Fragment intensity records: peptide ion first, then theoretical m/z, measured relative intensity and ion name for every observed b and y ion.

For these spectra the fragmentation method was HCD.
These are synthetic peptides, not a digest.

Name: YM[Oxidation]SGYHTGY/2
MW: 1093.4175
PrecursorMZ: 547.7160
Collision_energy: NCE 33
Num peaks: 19
182.08 44 y1+
239.10 19 y2+
239.11 19 y4++
311.11 32 b2+
340.15 15 y3+
378.14 11 b6++
398.14 5 b3+
428.67 5 b7++
455.16 5 b4+
457.18 9 b8++
466.18 7 y8++
477.21 59 y4+
618.22 4 b5+
640.27 12 y5+
697.29 26 y6+
755.28 4 b6+
784.33 100 y7+
913.35 14 b8+
931.36 35 y8+

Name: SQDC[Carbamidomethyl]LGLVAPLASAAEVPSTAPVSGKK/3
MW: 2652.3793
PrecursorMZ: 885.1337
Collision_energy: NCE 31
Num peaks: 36
147.11 1 y1+
216.10 18 b2+
331.12 10 b3+
332.23 1 y3+
419.26 5 y4+
486.28 12 y10++
491.16 8 b4+
535.81 1 y11++
604.24 5 b5+
615.38 23 y6+
661.26 3 b6+
686.42 6 y7+
714.89 1 y15++
774.35 7 b7+
787.47 5 y8+
855.48 21 y18++
873.41 10 b8+
874.50 5 y9+
890.99 15 y19++
940.53 10 y20++
944.45 11 b9+
971.55 100 y10+
997.07 3 y21++
1025.58 14 y22++
1070.62 15 y11+
1082.12 2 y23++
1162.14 1 y24++
1199.66 12 y12+
1219.65 3 y25++
1225.62 1 b12+
1270.70 12 y13+
1341.74 7 y14+
1428.77 8 y15+
1499.81 3 y16+
1709.94 5 y18+
1780.98 1 y19+

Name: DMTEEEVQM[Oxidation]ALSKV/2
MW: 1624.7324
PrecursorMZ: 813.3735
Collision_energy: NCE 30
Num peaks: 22
118.09 4 y1+
246.18 62 y2+
247.07 62 b2+
333.21 100 y3+
348.12 48 b3+
446.30 40 y4+
477.16 17 b4+
517.33 41 y5+
606.21 24 b5+
664.37 46 y6+
690.34 9 y12++
735.25 34 b6+
792.43 70 y7+
834.32 16 b7+
891.50 57 y8+
962.38 7 b8+
1020.54 53 y9+
1109.41 10 b9+
1149.58 66 y10+
1180.45 16 b10+
1278.62 27 y11+
1379.67 17 y12+

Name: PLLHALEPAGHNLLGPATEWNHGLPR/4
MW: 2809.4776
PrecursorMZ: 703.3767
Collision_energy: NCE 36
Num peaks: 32
175.12 30 y1+
211.14 92 b2+
272.17 65 y2+
290.17 29 y5++
324.23 21 b3+
385.26 9 y3+
436.26 7 b8++
440.23 9 y7++
442.28 100 y4+
461.29 24 b4+
532.32 34 b5+
555.28 9 y9++
568.81 24 b11++
579.34 70 y5+
625.84 73 b12++
639.32 57 y11++
645.41 24 b6+
667.83 40 y12++
682.38 24 b13++
693.38 70 y6+
724.38 19 y13++
767.43 20 b15++
774.45 38 b7+
879.46 75 y7+
879.46 75 b25+++
999.56 39 b10+
1008.50 34 y8+
1109.55 40 y9+
1180.59 21 y10+
1277.64 23 y11+
1334.66 53 y12+
1447.74 10 y13+

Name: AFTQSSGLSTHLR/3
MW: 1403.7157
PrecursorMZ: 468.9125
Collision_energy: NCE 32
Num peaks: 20
175.12 22 y1+
213.13 11 y3++
219.11 37 b2+
263.66 8 y4++
288.20 15 y2+
307.17 16 y5++
320.16 6 b3+
363.72 5 y6++
392.23 12 y7++
425.26 30 y3+
435.74 21 y8++
479.26 43 y9++
526.31 31 y4+
543.29 7 y10++
593.81 16 y11++
613.34 96 y5+
726.43 16 y6+
783.45 42 y7+
870.48 44 y8+
957.51 100 y9+

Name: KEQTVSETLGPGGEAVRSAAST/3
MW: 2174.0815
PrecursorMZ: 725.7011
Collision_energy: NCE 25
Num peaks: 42
120.07 13 y1+
207.10 23 y2+
258.14 1 b2+
278.13 3 y3+
386.20 3 b3+
436.20 2 y5+
446.23 1 y9++
452.22 9 b8++
487.25 2 b4+
508.77 2 b9++
537.28 5 b10++
551.78 100 y12++
580.29 45 y13++
585.80 1 b11++
586.32 18 b5+
592.30 16 y6+
614.31 3 b12++
636.83 5 y14++
642.83 3 b13++
673.35 3 b6+
687.35 2 y15++
691.37 13 y7+
707.35 4 b14++
742.86 4 b15++
762.41 23 y8+
792.40 1 b16++
795.39 2 y17++
802.39 9 b7+
870.45 8 b17++
891.45 10 y9+
903.44 23 b8+
913.97 3 b18++
948.47 14 y10+
949.48 20 b19++
985.00 40 b20++
1005.50 13 y11+
1016.53 27 b9+
1028.52 13 b21++
1073.55 37 b10+
1102.55 24 y12+
1159.57 16 y13+
1227.62 1 b12+

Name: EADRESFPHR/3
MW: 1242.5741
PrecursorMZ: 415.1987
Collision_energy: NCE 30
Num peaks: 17
156.59 1 y2++
175.12 23 y1+
201.09 1 b2+
205.12 34 y3++
278.65 2 y4++
312.18 20 y2+
409.23 100 y3+
464.74 4 y7++
472.22 1 b4+
522.25 12 y8++
535.24 1 b9++
556.30 6 y4+
557.77 15 y9++
601.26 1 b5+
688.29 14 b6+
772.37 1 y6+
835.36 4 b7+

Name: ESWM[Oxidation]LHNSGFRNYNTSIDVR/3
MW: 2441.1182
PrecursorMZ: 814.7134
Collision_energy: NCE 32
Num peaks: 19
175.12 7 y1+
217.08 1 b2+
274.19 100 y2+
403.16 4 b3+
550.20 3 b4+
589.33 1 y5+
690.38 1 y6+
721.36 6 y12++
764.88 6 y13++
800.34 1 b6+
804.42 3 y7+
821.90 23 y14++
890.43 29 y15++
946.97 21 y16++
967.48 1 y8+
1020.49 3 y17++
1081.53 4 y9+
1084.98 4 b18++
1113.53 1 y18++

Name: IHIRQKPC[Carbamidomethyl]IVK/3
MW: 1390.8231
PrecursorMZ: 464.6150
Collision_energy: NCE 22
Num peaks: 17
147.11 19 y1+
246.18 2 y2+
251.15 29 b2+
308.68 8 y5++
324.70 2 b5++
364.23 4 b3+
388.75 29 b6++
436.75 1 y7++
514.81 9 y8++
517.29 3 b8++
520.34 1 b4+
571.35 100 y9++
573.83 14 b9++
616.35 21 y5+
623.37 70 b10++
639.88 42 y10++
776.49 4 b6+